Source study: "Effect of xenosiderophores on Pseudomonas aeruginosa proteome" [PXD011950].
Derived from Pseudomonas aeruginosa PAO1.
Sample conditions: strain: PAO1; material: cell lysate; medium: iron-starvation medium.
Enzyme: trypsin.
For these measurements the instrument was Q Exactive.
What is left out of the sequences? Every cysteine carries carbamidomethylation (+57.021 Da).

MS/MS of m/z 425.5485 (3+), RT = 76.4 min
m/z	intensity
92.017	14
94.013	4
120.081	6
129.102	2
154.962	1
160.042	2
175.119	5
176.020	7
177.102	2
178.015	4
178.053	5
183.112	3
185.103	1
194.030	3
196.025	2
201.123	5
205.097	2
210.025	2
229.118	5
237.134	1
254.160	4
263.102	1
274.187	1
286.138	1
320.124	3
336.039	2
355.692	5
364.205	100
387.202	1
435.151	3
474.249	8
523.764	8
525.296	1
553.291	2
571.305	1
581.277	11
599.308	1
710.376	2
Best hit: IDGFDPRPMAR - 99%
Molecular formula: C55H87N17O16S; Mass error: -0.1 ppm; Backbone bonds with an ion: 6 of 10; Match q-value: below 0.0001; From protein: Pyochelin synthase PchD (pchD, Q9HWG3); Protein's organism: Pseudomonas aeruginosa; Order not shown by the fragments: F4-D5, P6-R7, P8-A10
Fragment assignments:
- y1, 175.119
- y4, 474.249
- y6(2+), 364.205
- y9(2+), 523.764
- y10(2+), 581.277
- b2, 229.118
- b3, 286.138
- y6-17, 710.376
- y6-17(2+), 355.692
- a2, 201.123
- internal GF-28, 177.102
- internal GF, 205.097
- internal PR, 254.160
- internal FD, 263.102
- internal DGF, 320.124
- internal DGFD, 435.151
- internal PRPMA, 553.291
- immonium F, 120.081